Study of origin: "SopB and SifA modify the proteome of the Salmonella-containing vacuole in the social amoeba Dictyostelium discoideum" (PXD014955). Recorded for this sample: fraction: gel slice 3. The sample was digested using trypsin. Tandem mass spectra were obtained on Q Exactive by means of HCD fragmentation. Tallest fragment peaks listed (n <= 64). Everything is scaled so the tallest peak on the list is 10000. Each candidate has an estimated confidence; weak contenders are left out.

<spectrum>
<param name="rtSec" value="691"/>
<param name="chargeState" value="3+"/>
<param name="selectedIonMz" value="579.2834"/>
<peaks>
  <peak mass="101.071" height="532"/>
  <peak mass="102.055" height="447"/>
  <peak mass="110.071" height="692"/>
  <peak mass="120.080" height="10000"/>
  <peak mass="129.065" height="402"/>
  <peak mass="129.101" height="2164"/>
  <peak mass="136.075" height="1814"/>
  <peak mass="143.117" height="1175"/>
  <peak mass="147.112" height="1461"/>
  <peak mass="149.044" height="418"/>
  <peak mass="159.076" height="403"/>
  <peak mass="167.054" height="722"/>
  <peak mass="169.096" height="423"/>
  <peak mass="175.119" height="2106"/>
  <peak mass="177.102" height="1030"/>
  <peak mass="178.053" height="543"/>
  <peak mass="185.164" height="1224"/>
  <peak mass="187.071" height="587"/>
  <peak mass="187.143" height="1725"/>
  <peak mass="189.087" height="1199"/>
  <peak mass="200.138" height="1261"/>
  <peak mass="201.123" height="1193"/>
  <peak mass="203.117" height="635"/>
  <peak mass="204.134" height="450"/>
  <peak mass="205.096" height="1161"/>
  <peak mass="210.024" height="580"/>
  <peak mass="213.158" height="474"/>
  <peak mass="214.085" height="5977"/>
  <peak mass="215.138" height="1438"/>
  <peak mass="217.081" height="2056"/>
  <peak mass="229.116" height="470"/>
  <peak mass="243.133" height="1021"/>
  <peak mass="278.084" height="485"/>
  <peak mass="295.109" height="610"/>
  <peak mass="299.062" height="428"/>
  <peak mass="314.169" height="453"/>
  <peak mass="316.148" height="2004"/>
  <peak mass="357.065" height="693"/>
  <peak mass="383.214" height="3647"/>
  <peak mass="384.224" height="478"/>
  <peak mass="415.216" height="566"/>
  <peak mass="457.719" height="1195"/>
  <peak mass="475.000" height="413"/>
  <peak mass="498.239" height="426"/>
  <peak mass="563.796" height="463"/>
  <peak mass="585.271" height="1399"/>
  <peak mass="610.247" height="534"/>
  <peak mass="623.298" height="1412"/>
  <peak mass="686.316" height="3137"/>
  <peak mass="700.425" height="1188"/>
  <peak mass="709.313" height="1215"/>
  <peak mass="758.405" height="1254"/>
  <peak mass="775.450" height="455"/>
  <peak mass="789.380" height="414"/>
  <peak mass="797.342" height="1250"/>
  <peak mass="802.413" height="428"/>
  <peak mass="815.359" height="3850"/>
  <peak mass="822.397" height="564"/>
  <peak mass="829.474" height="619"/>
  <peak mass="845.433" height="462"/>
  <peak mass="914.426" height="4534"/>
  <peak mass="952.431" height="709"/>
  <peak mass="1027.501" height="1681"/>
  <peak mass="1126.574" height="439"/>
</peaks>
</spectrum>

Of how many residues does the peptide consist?
Length: 15 residues.

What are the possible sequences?
1. FM[Oxidation]TDVVIVETSDHAR, 99%

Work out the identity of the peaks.
102.055 [immonium E], 110.071 [immonium H], 120.080 [immonium F], 175.119 [y1], 185.164 [int. VI-CO], 189.087 [int. TS], 201.123 [int. VE-CO], 213.158 [int. VI], 217.081 [int. TD], 229.116 [int. VE], 295.109 [b2], 314.169 [int. DVV], 316.148 [int. TDV], 383.214 [y3], 415.216 [int. TDVV], 457.719 [y8^2+], 498.239 [y4], 563.796 [y10^2+], 585.271 [y5], 610.247 [b5], 686.316 [y6], 709.313 [b6], 758.405 [b7-CH4SO], 797.342 [y7-H2O], 815.359 [y7], 822.397 [b7], 914.426 [y8], 1027.501 [y9], 1126.574 [y10]

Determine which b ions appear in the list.
b2, b5, b6 and b7.